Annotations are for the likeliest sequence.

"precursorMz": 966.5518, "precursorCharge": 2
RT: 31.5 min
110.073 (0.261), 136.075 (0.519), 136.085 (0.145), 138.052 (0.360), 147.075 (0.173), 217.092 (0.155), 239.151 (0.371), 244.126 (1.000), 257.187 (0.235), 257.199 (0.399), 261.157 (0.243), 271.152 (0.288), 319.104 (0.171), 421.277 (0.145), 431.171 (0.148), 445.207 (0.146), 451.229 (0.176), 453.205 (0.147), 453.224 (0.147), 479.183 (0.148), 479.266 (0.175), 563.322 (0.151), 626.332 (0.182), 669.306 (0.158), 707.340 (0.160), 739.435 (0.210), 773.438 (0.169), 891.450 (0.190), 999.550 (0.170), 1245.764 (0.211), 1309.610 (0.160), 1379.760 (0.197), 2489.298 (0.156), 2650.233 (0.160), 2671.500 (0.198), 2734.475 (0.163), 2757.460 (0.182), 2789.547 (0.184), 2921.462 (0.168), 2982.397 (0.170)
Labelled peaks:
147.075: y1
244.126: y2
626.332: b6
739.435: b7
999.550: b9
1245.764: b11
Interpretation: LPSEKAIFLFVDKTVPQ
Reliability: 0.90
Other contenders: -
Mods: none; Elemental formula: C92H146N20O25; Error: +6.3 ppm; Explained intensity: 22%; Backbone bonds with an ion: 6 of 16; Source protein: Gamma-aminobutyric acid receptor-associated protein-like 2 (GABARAPL2, P60520); Organism: Homo sapiens; Residues whose order the peaks leave open: L1-A6, F8-L9, F10-V11, D12-V15

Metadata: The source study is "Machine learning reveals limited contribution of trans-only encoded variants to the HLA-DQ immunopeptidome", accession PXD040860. The sample was prepared from Homo sapiens. Recorded for this sample: run type: fraction series; strain: IHW09004; material: HLA-homozygous B lymphoblastoid cells; medium: RPMI with 15% fetal bovine serum and sodium pyruvate; extract: HLA-DQ-bound peptides (SPVL3 antibody affinity eluate); fraction: RP-HPLC fraction 26. Digestion protocol: none (no protease). The mass spectrometer used for acquisition was TripleTOF 5600.